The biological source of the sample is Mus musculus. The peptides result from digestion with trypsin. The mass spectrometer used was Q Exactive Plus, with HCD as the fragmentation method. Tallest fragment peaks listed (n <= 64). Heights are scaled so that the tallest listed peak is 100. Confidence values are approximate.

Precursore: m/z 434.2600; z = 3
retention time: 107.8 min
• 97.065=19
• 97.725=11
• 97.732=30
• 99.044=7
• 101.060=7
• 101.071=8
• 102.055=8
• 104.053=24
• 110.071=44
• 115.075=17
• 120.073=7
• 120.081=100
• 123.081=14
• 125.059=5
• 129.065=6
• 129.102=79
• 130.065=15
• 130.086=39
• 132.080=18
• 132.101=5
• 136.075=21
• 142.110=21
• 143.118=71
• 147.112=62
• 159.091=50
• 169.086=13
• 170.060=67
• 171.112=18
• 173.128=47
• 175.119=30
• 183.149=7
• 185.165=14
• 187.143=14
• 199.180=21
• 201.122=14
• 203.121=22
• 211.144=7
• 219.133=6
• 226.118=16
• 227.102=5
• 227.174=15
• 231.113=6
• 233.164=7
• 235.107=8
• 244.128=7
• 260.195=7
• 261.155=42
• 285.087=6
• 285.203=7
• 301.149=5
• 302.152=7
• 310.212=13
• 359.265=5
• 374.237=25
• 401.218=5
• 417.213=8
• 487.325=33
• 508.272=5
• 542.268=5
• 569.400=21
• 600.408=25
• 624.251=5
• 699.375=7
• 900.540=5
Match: AVMVSNVLLINK [0.99]
Modifications: none
Molecular formula: C58H105N15O16S
Calculated mass: 1299.7584 Da
Mass error: -0.2 ppm
Matched intensity: 36%
Neutral mass: 1299.758 Da
Order not fixed by the main ion series: A1-V2, S5-V7
Identified fragments:
ion	m/z
immonium M	104.053
y1-H2O+	129.102
y1-NH3+	130.086
a2+	143.118
y1+	147.112
b2+	171.112
y2-NH3+	244.128
y2+	261.155
int. VSN	301.149
b3+	302.152
y3+	374.237
b4+	401.218
int. VMVS	417.213
y4+	487.325
y5+	600.408
y8+	900.540